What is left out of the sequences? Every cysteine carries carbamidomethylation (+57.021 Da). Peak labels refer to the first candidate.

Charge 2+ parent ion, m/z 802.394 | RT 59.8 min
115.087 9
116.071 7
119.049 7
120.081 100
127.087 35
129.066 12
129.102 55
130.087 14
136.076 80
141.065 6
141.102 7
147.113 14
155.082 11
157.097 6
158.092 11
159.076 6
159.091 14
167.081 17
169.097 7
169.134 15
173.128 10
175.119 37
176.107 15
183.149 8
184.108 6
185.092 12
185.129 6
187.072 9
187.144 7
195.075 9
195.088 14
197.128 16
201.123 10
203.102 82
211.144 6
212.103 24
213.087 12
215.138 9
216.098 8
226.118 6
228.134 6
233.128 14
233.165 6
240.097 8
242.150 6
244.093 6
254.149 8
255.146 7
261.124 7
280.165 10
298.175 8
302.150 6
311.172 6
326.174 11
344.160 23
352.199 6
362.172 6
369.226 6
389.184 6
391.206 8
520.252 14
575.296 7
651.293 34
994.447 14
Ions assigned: 203.10: y2, 136.08: immonium Y, 651.29: b6, 344.16: int. PYT-18, 994.45: b9-18, 520.25: b5, 195.09: b2, 185.09: y2-18, 326.17: int. PVE, 391.21: b4, 254.15: int. GPV, 362.17: int. PYT
Possible identities:
#1 HGPVEMPYTLLYPS (0.70)
Observed mass: 1602.773 Da

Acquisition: Protein digestion was performed with trypsin. Dissociation method: HCD.